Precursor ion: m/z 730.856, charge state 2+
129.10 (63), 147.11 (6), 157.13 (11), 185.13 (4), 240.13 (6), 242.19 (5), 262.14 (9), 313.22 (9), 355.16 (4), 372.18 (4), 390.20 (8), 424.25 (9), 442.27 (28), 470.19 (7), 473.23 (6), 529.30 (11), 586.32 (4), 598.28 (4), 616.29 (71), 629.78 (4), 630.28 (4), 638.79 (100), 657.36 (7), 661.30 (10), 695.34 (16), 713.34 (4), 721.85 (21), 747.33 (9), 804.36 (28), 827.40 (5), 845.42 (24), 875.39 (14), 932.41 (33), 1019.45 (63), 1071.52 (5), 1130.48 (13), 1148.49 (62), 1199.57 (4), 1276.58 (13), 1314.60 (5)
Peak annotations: y12++ at 638.79; y5 at 616.29; y1-H2O at 129.10; y10 at 1019.45; y11 at 1148.49; y9 at 932.41; y7 at 804.36; b4 at 442.27; b9 at 845.42; parent-H2O++ at 721.85; y13++ at 695.34; y8 at 875.39; y11-H2O at 1130.48; y12 at 1276.58; a2 at 157.13; b5 at 529.30; y2 at 262.14; y6 at 747.33; b3 at 313.22; b4-H2O at 424.25; y3 at 390.20; PEQD internal at 470.19; b7 at 657.36; y1 at 147.11; b13 at 1314.60; b9-H2O at 827.40; LK internal at 242.19; b11 at 1071.52; y12-NH3++ at 630.28; b2 at 185.13; y3-H2O at 372.18; b6 at 586.32; y12-H2O++ at 629.78; b12 at 1199.57; y5-H2O at 598.28; PEQ internal at 355.16
ID: ALKESGAGMPEQDK (confident, 99%)
Elemental formula: C60H101N17O23S
Order not shown by the fragments: P10-E11

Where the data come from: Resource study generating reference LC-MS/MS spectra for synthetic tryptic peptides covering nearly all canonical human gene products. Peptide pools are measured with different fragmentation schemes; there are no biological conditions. Experimental condition: run type: standard. Precursors were fragmented using HCD. Source: synthetic peptides.